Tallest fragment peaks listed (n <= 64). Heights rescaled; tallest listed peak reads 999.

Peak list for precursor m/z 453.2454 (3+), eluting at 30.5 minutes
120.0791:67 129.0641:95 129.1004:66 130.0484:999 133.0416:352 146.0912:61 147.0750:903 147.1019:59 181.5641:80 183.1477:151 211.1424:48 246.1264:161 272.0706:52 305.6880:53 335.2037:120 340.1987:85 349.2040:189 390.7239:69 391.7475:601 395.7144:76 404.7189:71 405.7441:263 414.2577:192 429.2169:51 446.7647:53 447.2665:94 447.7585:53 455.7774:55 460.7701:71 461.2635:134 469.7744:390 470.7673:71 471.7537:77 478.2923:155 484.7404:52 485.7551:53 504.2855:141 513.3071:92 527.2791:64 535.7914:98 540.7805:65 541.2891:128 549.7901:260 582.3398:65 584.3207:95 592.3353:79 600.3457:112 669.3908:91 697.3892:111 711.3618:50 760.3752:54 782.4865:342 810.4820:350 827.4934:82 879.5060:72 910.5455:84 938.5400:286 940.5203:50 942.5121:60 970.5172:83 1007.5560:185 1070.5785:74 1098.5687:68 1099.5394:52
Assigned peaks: 129.0641 is y(1)-H2O | 130.0484 is y(1)-NH3 | 133.0416 is Imm-C(cam) | 147.0750 is y(1) | 183.1477 is internal-PI-CO | 211.1424 is internal-PI | 340.1987 is b(6)-H2O++ | 349.2040 is b(6)++ | 405.7441 is b(7)++ | 460.7701 is b(8)-H2O++ | 461.2635 is b(8)-NH3++ | 469.7744 is b(8)++ | 513.3071 is b(4) | 540.7805 is b(9)-H2O++ | 549.7901 is b(9)++ | 582.3398 is b(5)-H2O | 600.3457 is b(5) | 782.4865 is a(7) | 810.4820 is b(7) | 910.5455 is a(8) | 938.5400 is b(8) | 1070.5785 is a(9) | 1098.5687 is b(9)
Match: IKRDSPIQC[Carbamidomethyl]IQ
Probability: 0.99
Explained intensity: 58%
Species: Homo sapiens
Observed mass: 1356.714 Da
Order not shown by the fragments: I1-D4

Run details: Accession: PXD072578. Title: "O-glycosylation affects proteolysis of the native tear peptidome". The sample derives from Homo sapiens. Recorded for this sample: material: tear fluid; extract: endogenous peptides (10 kDa filtrate). No protease was added before measurement. MS2 spectra: HCD, acquired on Orbitrap Eclipse.